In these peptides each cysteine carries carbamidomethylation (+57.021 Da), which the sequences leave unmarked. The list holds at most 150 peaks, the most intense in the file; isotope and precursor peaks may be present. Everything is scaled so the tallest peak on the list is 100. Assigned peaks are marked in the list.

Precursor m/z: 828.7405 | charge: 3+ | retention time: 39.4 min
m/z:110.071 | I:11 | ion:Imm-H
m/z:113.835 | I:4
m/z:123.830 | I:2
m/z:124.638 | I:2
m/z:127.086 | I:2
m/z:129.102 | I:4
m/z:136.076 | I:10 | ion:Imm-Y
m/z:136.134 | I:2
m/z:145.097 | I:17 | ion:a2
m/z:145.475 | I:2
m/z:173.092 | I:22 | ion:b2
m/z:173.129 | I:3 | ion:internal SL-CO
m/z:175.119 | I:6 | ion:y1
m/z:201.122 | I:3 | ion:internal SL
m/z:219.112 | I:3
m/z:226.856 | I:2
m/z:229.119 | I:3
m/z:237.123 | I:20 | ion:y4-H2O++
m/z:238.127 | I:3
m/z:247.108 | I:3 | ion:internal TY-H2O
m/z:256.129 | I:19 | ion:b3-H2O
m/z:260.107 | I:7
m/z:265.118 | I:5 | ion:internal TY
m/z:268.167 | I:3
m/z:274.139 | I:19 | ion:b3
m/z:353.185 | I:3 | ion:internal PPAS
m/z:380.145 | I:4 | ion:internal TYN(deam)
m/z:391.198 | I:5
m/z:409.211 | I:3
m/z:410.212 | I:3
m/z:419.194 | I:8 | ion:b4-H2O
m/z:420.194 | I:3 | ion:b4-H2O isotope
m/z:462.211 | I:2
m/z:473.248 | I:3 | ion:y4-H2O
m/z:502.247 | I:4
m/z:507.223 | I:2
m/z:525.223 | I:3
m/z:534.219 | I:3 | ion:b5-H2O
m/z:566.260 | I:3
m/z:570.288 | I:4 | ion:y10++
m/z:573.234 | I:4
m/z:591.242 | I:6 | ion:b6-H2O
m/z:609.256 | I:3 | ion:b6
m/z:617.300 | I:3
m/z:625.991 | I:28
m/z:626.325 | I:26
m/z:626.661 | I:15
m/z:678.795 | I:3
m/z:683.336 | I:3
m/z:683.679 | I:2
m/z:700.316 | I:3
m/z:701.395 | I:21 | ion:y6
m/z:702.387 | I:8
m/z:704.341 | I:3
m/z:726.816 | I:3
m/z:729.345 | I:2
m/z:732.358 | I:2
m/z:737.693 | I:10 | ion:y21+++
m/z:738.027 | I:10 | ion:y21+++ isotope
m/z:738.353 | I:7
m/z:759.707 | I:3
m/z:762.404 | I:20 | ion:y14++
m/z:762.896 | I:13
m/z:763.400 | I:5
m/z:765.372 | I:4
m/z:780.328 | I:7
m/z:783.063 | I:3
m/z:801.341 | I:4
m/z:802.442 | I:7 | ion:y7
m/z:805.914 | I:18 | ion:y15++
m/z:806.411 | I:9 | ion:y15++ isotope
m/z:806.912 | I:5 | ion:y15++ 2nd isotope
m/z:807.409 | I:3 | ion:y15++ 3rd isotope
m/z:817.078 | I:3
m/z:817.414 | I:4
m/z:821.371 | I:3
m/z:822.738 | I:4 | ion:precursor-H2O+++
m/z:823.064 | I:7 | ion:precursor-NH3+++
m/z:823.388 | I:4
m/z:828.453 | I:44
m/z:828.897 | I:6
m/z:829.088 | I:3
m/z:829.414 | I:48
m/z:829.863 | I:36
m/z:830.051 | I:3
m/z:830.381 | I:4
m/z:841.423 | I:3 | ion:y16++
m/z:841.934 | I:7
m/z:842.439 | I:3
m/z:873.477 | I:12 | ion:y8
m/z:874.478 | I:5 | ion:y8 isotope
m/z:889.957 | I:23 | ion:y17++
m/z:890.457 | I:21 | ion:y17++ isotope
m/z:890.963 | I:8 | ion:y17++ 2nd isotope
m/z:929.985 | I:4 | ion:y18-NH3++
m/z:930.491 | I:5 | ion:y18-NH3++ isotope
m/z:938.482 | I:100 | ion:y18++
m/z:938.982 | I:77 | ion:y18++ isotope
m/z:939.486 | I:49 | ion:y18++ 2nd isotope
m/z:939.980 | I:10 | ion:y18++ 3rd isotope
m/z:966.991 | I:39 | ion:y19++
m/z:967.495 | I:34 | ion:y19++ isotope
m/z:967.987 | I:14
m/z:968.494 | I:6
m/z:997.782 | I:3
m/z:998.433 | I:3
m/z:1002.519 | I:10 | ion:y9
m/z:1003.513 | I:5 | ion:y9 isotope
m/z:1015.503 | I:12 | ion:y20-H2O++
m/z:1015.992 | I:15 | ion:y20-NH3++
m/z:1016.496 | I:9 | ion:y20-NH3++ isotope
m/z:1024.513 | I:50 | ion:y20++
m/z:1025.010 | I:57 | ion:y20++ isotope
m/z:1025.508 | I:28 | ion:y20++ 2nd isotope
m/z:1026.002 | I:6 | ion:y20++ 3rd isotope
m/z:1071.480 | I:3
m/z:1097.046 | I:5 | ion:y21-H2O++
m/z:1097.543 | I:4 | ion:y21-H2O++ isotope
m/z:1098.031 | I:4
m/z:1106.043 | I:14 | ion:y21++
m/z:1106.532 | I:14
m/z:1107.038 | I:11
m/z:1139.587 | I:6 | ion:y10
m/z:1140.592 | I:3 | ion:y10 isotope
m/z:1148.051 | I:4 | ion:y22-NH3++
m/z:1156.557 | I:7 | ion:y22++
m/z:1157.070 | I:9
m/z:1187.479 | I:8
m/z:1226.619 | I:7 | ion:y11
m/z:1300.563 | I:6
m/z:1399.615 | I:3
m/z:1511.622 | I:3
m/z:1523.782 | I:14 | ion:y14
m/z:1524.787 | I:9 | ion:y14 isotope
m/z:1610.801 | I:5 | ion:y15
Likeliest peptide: TATYN(deam)GPPASPSLSHEATPLSQTR - 0.99
PTMs: deamidation on N5 | Formula: C106H166N30O39 | Share of listed intensity explained: 67% | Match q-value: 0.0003 | Protein: MAP/microtubule affinity-regulating kinase 3 (Mark3, Q03141) | Taxon: Mus musculus | Residues the ladder does not order: T1-A2, P11-L13, P19-T23

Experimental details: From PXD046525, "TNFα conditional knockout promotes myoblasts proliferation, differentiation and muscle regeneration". The sample analysed here came from Mus musculus. Sample conditions: material: primary myoblasts; genotype: floxed control (Tnf flox); time: 2 days differentiation; extract: cytoplasmic protein fraction. Proteins were subjected to digestion with trypsin. Instrument = Orbitrap Exploris 480; fragmentation = HCD.